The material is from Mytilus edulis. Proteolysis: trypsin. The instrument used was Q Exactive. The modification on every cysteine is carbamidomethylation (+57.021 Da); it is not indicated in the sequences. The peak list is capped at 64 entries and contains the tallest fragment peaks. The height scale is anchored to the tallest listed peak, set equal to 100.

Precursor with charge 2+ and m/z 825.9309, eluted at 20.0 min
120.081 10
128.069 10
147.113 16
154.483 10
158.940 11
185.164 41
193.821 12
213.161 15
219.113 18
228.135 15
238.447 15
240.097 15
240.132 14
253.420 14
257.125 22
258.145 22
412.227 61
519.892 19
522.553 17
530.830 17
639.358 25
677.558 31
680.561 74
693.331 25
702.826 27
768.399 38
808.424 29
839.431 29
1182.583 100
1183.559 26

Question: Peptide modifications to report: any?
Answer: None.

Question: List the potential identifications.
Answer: LVQQSQQAENLHQK 99%

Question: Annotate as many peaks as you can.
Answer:
* 147.113 = y1
* 185.164 = a2
* 213.161 = b2
* 228.135 = VQ internal
* 257.125 = QQ internal
* 258.145 = y2-NH3
* 412.227 = y3
* 639.358 = y5
* 768.399 = y6
* 839.431 = y7
* 1182.583 = y10

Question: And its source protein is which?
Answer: NBR1 (MEDL_39668, A0A8S3T7U4), residues 357 to 370.

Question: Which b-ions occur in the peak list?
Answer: b2.

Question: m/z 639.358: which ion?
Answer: The identity of the m/z 639.358 peak is y5: the last 5 residues (NLHQK), charge 1+.